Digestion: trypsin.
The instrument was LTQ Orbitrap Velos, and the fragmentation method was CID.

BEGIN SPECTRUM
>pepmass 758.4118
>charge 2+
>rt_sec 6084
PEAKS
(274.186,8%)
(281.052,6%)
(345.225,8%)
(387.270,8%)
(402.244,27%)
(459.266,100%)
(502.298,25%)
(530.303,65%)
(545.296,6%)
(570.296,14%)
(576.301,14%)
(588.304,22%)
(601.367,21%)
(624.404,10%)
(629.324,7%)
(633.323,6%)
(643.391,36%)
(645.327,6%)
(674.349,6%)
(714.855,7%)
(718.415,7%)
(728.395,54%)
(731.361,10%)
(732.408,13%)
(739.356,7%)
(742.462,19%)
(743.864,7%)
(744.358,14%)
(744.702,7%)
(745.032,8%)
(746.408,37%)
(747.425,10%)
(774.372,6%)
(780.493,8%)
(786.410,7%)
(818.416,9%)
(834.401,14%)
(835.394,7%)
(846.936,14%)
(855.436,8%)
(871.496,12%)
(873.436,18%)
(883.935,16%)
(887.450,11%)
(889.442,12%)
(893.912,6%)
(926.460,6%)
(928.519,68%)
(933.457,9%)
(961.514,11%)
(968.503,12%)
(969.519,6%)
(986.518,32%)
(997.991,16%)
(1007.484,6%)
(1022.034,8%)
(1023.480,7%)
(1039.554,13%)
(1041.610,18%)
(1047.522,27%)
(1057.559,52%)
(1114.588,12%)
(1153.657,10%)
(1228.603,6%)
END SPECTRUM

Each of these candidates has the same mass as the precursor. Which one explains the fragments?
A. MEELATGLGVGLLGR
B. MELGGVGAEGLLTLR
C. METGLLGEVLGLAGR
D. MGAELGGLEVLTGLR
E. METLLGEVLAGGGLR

E - METLLGEVLAGGGLR.

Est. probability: 99%
Ion assignments:
459.266,y5
928.519,y10
530.303,y6
1057.559,b10
643.391,y7
986.518,b9
402.244,y4
588.304,b5
742.462,y8
873.436,b8
1041.610,y11
570.296,b5-H2O
1039.554,b10-H2O
968.503,b9-H2O
1114.588,b11
871.496,y9
345.225,y3
855.436,b8-H2O
645.327,b6
774.372,b7
1228.603,b13